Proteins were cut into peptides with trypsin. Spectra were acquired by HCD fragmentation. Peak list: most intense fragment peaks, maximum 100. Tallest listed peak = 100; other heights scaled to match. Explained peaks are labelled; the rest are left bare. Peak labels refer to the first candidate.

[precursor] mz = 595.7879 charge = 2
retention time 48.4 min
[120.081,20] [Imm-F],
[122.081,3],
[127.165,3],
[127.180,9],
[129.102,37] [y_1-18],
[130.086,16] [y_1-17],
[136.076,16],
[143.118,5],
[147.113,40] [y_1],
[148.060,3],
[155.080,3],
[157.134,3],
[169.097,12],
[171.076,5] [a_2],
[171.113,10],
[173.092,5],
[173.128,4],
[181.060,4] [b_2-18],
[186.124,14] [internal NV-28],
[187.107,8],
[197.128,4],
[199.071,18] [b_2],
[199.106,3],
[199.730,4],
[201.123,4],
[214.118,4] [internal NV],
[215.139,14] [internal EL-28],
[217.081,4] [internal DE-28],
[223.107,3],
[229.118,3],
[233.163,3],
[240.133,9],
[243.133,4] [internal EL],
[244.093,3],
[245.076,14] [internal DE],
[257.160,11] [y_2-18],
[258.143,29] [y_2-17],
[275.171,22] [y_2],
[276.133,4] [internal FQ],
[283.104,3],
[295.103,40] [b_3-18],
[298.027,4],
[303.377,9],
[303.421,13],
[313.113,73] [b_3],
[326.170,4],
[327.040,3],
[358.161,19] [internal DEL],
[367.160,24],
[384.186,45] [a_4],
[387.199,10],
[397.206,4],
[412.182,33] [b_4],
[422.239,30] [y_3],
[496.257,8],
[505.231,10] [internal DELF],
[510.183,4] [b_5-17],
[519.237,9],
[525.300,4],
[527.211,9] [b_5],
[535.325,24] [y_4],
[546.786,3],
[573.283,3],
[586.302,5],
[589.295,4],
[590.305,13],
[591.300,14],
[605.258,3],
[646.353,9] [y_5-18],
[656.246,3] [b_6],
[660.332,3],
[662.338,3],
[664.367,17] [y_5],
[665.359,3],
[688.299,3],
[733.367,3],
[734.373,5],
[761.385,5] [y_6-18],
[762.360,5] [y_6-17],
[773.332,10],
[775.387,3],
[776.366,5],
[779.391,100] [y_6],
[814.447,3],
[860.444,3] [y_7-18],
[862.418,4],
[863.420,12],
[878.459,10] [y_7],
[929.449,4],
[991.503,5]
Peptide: [Gln->pyro-Glu]-QSNVDELFQK [99%]
PTMs: cyclisation to pyroglutamate on the N-terminus
Theoretical neutral mass: 1189.5615 Da
Intensity explained: 68%
Bond coverage: 8 of 9
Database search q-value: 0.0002
Precursor neutral mass: 1189.561 Da